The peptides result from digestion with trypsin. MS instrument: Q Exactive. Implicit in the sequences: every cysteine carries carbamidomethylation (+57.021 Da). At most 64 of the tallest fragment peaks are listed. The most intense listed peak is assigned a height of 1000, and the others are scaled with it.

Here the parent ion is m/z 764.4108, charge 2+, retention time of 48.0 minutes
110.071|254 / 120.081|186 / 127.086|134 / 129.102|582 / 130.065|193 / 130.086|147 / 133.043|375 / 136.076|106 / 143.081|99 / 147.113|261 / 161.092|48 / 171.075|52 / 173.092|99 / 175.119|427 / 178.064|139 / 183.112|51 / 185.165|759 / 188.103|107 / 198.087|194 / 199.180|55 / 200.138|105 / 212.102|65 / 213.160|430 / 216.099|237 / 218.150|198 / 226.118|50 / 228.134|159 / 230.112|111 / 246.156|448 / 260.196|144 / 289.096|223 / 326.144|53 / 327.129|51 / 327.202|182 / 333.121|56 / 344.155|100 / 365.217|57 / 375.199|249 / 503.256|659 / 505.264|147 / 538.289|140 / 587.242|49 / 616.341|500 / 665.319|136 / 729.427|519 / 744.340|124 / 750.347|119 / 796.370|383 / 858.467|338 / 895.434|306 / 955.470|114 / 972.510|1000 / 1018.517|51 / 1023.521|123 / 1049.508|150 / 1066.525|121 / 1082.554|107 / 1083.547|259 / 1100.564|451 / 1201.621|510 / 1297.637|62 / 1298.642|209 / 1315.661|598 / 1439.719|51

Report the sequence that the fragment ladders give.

Neutral mass 1526.807 Da (precursor m/z 764.4108, 2+).

y series read C-terminus first; origin at water plus a proton (19.018):
y1 175.119: +156.101 = R
y2 246.156: +71.037 = A
y3 375.199: +129.043 = E
y4 503.256: +128.057 = Q
y5 616.341: +113.085 = L/I
y6 729.427: +113.086 = L/I
y7 858.467: +129.040 = E
y8 972.510: +114.043 = N
y9 1100.564: +128.054 = Q
y10 1201.621: +101.057 = T
y11 1315.661: +114.040 = N
Last y -> MH+ (whole peptide): 212.15 = a gap that fits L/I + V (order open)

Reading the b ions from the N-terminus, with a proton (1.007) as the start:
b2 213.160: +212.153 = a gap that fits L/I + V (order open)
b3 327.202: +114.042 = N

Sequence with mass gaps: [212.153]NTQNELLQEAR. L is written for L/I.

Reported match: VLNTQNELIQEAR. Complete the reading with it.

VL weighs 212.152, for the gap of 212.153.
Whole peptide: calculated 1526.805 Da, measured 1526.807.

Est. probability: 99%
Peak annotations:
972.510	y(8)
185.165	a(2)
503.256	y(4)
1315.661	y(11)
729.427	y(6)
1201.621	y(10)
616.341	y(5)
1100.564	y(9)
246.156	y(2)
213.160	b(2)
175.119	y(1)
858.467	y(7)
1083.547	y(9)-NH3
375.199	y(3)
216.099	NT internal
1298.642	y(11)-NH3
198.087	NT-H2O internal
327.202	b(3)
228.134	LN internal
230.112	TQ internal
1082.554	y(9)-H2O
188.103	NT-CO internal
200.138	LN-CO internal
344.155	NTQ internal
212.102	TQ-H2O internal
1297.637	y(11)-H2O
365.217	y(6)^2
326.144	NTQ-H2O internal